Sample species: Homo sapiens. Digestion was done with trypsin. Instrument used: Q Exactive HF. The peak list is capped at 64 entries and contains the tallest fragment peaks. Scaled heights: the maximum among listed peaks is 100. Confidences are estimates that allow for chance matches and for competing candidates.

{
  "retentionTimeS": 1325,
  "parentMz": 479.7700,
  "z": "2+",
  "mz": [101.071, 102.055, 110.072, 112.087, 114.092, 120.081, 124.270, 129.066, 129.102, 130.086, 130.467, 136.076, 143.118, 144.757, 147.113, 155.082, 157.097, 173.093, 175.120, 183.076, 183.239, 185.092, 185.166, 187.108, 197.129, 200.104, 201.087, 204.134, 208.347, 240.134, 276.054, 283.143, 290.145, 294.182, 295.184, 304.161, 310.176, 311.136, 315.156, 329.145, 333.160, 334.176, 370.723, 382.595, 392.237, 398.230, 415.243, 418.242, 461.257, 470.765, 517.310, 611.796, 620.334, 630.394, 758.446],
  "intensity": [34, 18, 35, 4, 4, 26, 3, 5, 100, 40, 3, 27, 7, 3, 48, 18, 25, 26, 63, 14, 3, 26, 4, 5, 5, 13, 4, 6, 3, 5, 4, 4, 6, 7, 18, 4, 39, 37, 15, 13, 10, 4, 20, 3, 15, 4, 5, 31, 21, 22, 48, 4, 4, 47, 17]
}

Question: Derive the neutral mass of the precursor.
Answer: With 1.00728 as the proton mass, (m/z − 1.00728) × 2 = 957.525 Da.

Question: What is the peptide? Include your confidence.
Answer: EAQLVKDR - 99%

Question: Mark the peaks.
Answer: 175.120 y1, 517.310 y4, 630.394 y5, 311.136 b3-H2O, 101.071 immonium Q, 418.242 y3, 173.093 a2, 470.765 precursor-H2O(2+), 370.723 y6-H2O(2+), 102.055 a1, 758.446 y6, 183.076 b2-H2O, 329.145 b3, 290.145 y2, 415.243 y7(2+), 112.087 immonium R-NH3, 201.087 b2

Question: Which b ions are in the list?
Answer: b2 and b3.

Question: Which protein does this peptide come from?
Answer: Solute carrier family 12 member 6 (SLC12A6, Q9UHW9), residues 1014 to 1021; the same sequence is also encoded elsewhere (other genes: 1).